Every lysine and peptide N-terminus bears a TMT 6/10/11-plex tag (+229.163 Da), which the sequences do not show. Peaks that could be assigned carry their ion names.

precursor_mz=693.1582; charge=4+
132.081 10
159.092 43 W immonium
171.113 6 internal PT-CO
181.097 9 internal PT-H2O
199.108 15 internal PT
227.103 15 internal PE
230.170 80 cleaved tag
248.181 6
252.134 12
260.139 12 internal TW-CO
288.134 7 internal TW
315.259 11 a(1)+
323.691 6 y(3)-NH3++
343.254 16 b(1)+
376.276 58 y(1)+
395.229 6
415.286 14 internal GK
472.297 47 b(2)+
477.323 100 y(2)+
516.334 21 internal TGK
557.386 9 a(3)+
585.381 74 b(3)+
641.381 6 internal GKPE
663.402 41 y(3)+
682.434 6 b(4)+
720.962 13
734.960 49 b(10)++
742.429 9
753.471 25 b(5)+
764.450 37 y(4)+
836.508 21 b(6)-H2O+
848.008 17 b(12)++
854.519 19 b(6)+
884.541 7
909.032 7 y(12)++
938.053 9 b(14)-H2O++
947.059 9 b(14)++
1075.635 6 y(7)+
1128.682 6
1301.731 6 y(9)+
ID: IELPATVTGKPEPTITWTK, 99%
Modified residues: only the fixed ones
Molecular formula: C120[13C]12H216N25[15N]3O35
Calculated mass: 2768.6297 Da
Matched intensity: 92%
Protein's organism: Equus caballus
Measured neutral mass: 2768.604 Da
Residues whose order the peaks leave open: T8-K10, P11-E12, P13-T14

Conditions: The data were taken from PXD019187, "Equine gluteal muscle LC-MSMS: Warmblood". The sample under study is from Equus caballus. The sample: strain: Warmblood; material: gluteus medius muscle; mixed groups: myofibrillar myopathy and control horses in one TMT10 set; extract: RIPA buffer protein extract, tryptic peptides. Peptides were generated by digestion with trypsin. Source instrument: Q Exactive HF.